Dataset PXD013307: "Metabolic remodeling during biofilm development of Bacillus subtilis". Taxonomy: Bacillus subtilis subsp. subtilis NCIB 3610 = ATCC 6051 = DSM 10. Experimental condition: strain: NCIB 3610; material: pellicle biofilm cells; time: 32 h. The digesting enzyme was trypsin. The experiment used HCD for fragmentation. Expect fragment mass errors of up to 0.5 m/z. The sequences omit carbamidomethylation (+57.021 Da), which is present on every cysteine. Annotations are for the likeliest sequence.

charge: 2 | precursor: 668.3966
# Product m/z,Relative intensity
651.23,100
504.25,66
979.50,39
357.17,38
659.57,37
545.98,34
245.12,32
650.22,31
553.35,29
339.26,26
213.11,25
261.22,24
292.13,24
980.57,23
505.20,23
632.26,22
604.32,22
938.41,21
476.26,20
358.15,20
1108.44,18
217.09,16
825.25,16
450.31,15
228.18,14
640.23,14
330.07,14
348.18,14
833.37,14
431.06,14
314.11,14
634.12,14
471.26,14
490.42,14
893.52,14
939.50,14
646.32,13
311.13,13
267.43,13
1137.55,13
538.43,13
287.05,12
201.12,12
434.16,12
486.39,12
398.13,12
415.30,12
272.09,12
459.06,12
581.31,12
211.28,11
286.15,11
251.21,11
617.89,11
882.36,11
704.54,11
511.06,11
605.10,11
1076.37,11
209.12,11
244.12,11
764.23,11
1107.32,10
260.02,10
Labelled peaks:
659.57 parent-H2O++
261.22 y2+
938.41 y8+ or b9+
825.25 b8+
398.13 y3+ or b4+
511.06 y4+
Best candidate: RGLAQISVLHNK
Estimated confidence: 90%
Other candidates: -
PTMs: none; Calculated monoisotopic mass: 1334.7783 Da; Matched intensity: 10%; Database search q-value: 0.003; Protein's organism: Bacillus subtilis; Neutral mass: 1334.779 Da; Order not fixed by the main ion series: R1-V8, L9-H10, N11-K12